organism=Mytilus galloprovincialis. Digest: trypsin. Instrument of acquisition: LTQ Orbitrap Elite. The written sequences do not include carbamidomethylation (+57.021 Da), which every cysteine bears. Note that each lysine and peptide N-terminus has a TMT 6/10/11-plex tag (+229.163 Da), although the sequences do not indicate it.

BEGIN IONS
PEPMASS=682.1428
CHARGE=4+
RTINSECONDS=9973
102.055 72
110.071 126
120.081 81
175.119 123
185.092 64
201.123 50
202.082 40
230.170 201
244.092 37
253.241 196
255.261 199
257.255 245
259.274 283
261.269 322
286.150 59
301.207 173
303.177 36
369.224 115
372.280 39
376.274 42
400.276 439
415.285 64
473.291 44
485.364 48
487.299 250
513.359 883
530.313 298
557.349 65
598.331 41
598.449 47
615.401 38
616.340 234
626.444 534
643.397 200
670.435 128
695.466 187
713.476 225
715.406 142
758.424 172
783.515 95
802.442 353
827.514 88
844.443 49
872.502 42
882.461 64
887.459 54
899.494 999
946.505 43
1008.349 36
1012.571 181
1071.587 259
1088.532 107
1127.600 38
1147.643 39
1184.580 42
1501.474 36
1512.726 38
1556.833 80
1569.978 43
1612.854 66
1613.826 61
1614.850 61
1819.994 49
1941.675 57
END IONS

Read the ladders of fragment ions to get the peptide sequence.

Precursor at m/z 682.1428 and 4+, hence neutral mass 2724.542 Da.

The y series goes from the C-terminus, and its starting value is water plus a proton (19.018):
y1 175.119: +156.101 = R
y2 303.177: +128.058 = Q
y4 487.299: +184.122 = a gap (could be A + L/I, in either order)
y5 616.340: +129.041 = E
y6 715.406: +99.066 = V
y7 802.442: +87.036 = S
y8 899.494: +97.052 = P
y9 1012.571: +113.077 = L/I
y10 1127.600: +115.029 = D
MH+ exceeds the last y ion by 1597.95, corresponding to an open gap

Take a proton (1.007) as the start and read the b series from the N-terminus:
b1 301.207: +300.200 = A with the terminal +229.16
b2 400.276: +99.069 = V
b3 513.359: +113.083 = L/I
b4 626.444: +113.085 = L/I
b5 713.476: +87.032 = S
b6 827.514: +114.038 = N
b8 1071.587: +244.073 = a gap (could be D + E, or M(+15.99) + P, in either order)

From b 1071.587, y 1127.600 and the neutral mass: 527.37 = an open gap

Combined: AVLLSN[gap 244.073][gap 527.37]DLPSVE[gap 184.122]QR. These steps give only the mass of each gap. Read L as L or I.

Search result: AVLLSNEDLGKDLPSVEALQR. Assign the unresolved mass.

Gap 244.073 -> ED (244.070)
Gap 527.37 -> LGK[TMT6plex] (527.363)
Gap 184.122 -> AL (184.121)
Its calculated mass is 2724.543 Da, and the precursor gives 2724.542.

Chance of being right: 0.99
Labelled peaks: imm(E) (102.055) | y1 (175.119) | int. PS (185.092) | int. LS (201.123) | int. SN (202.082) | intact tag (230.170) | int. NE (244.092) | y2-NH3 (286.150) | b1 (301.207) | y2 (303.177) | a2 (372.280) | b2 (400.276) | int. GK (415.285) | int. KD (473.291) | a3 (485.364) | y4 (487.299) | b3 (513.359) | int. GKD (530.313) | y5-H2O (598.331) | a4 (598.449) | y5 (616.340) | b4 (626.444) | int. DLGK (643.397) | b5-H2O (695.466) | b5 (713.476) | y6 (715.406) | y7 (802.442) | b6 (827.514) | y8-NH3 (882.461) | y8 (899.494) | y9 (1012.571) | b8 (1071.587) | y10 (1127.600)